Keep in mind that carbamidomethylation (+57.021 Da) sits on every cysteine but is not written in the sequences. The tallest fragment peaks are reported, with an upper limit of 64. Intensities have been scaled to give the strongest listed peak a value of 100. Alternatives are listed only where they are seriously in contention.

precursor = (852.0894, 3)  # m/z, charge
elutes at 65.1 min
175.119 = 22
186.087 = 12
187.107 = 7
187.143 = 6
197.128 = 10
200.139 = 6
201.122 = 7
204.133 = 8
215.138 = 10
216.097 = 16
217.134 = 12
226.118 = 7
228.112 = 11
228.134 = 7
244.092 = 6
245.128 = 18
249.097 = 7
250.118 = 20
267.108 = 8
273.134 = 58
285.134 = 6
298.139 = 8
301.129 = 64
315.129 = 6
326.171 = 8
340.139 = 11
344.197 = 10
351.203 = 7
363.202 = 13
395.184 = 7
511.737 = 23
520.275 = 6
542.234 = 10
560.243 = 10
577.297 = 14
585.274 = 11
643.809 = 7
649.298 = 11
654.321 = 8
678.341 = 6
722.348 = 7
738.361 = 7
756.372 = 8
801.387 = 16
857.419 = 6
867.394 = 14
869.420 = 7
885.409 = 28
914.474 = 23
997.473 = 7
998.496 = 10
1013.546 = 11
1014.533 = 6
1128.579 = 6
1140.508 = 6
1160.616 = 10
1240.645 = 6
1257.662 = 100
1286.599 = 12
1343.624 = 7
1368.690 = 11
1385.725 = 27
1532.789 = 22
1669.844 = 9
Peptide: HYTGTPVEHFQPFVLFTNYTR
Confidence in the match: 99%
Chemical formula: C121H168N30O32
Precursor mass error: +0.9 ppm
Explained intensity: 71%
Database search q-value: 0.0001
Protein: AMP nucleosidase (amn, P0AE13)
Taxon: Escherichia coli
Ions assigned: 175.119 (y1); 197.128 (internal PV); 216.097 (internal TN); 217.134 (internal PF-CO); 226.118 (internal QP); 245.128 (internal PF); 249.097 (internal EH-H2O); 267.108 (internal EH); 273.134 (a2); 285.134 (internal HF); 301.129 (b2); 326.171 (internal PVE); 344.197 (internal PFV); 511.737 (b9 2+); 542.234 (b5-H2O); 560.243 (b5); 585.274 (b10 2+); 649.298 (b11 2+); 654.321 (y5); 738.361 (b7-H2O); 756.372 (b7); 801.387 (y6); 857.419 (a8); 867.394 (b8-H2O); 885.409 (b8); 914.474 (y7); 1013.546 (y8); 1160.616 (y9); 1240.645 (y10-NH3); 1257.662 (y10); 1368.690 (y11-NH3); 1385.725 (y11); 1532.789 (y12); 1669.844 (y13)

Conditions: The origin of the sample is Escherichia coli. Enzyme: trypsin. Recorded with HCD fragmentation (instrument: Q Exactive).